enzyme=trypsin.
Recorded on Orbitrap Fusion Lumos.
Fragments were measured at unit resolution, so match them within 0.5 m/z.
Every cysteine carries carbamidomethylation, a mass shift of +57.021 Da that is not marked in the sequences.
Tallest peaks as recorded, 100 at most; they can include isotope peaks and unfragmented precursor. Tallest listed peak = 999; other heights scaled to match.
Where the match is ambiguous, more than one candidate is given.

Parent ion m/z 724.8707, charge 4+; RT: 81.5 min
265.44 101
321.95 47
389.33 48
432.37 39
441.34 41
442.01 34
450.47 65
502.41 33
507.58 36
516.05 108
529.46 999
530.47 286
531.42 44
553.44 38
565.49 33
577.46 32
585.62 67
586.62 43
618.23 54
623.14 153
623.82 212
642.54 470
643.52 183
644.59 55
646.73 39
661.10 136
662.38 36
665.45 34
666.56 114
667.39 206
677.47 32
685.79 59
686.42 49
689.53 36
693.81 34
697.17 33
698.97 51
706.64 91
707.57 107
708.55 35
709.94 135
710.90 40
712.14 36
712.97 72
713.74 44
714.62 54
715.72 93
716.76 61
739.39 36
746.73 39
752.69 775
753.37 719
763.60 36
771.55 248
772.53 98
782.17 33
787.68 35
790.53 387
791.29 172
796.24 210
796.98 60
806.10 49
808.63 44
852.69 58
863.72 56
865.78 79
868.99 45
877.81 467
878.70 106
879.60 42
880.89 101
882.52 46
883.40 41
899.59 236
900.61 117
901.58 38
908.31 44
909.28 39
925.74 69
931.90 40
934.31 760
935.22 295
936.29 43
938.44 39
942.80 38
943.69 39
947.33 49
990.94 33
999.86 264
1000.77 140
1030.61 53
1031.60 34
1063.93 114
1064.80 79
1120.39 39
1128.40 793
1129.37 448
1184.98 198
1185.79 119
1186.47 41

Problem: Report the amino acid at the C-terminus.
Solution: It is arginine (R).

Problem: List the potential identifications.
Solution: LPASALLGEENKGFYYLMQELPQER
Confidence: 99%
Lower-ranked matches: n/a

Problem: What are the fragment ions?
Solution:
m/z 432.37: y3
m/z 529.46: y4
m/z 265.44: y4(2+)
m/z 642.54: y5
m/z 771.55: y6
m/z 899.59: y7
m/z 1030.61: y8
m/z 516.05: y8(2+)
m/z 553.44: b6
m/z 666.56: b7
m/z 852.69: b9
m/z 796.24: b15(2+)
m/z 877.81: b16(2+)
m/z 934.31: b17(2+)
m/z 999.86: b18(2+)
m/z 1063.93: b19(2+)
m/z 1128.40: b20(2+)
m/z 1184.98: b21(2+)
m/z 530.47: y4 13C
m/z 643.52: y5 13C
m/z 772.53: y6 13C
m/z 900.61: y7 13C
m/z 1031.60: y8 13C

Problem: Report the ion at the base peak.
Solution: Ion y4 is the peak at m/z 529.46: the last 4 residues (PQER), charge 1+.

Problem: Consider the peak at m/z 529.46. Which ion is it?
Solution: The ion y4 gives the peak at m/z 529.46; it corresponds to the last 4 residues (PQER), charge 1+.

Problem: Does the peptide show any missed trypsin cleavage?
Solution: 1, located after K12.

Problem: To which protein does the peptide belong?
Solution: Long-chain specific acyl-CoA dehydrogenase, mitochondrial (Acadl, P15650), residues 268 to 292.